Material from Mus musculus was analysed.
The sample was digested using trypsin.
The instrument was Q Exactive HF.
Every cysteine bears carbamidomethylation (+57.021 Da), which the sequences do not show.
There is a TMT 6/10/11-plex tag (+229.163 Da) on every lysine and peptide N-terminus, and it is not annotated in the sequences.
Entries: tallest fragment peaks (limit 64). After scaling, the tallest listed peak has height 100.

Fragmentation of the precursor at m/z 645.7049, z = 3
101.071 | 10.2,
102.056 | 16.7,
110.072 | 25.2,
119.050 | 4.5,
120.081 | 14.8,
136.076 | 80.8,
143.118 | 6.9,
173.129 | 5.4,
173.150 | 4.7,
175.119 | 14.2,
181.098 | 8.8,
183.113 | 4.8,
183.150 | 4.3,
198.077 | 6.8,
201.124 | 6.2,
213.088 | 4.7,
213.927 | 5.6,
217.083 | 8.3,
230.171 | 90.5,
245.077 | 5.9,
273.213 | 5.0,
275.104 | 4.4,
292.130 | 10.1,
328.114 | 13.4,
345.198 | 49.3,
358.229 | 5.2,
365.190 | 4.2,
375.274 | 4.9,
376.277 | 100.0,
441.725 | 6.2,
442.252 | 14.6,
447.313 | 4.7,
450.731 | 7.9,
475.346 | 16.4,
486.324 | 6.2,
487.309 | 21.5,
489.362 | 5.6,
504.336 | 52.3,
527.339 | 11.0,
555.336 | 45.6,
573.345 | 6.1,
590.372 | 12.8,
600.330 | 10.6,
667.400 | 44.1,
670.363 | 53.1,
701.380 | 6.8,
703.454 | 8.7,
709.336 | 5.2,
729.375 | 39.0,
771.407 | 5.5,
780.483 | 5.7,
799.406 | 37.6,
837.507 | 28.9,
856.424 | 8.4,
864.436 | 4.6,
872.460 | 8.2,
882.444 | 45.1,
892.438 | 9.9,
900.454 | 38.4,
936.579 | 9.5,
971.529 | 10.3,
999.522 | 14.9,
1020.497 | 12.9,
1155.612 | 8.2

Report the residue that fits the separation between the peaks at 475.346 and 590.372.
Subtraction gives 115.026, which matches the residue mass of aspartate (D) (115.027).

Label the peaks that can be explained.
101.071,imm. Q
102.056,imm. E
136.076,imm. Y
230.171,intact tag
358.229,b1
376.277,y1
475.346,y2
573.345,y3-NH3
590.372,y3
600.330,b3
701.380,a4
703.454,y4
729.375,b4
892.438,b5
1020.497,b6

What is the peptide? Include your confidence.
QNQEYQVLLDVK (confidence 0.99)
Probable second peptide in the scan: DPLNETVVGLYQK/3 at m/z 645.37, with b2 442.252, y2 504.336, b3 555.336, y3 667.400, y4 780.483, y5 837.507, y6 936.579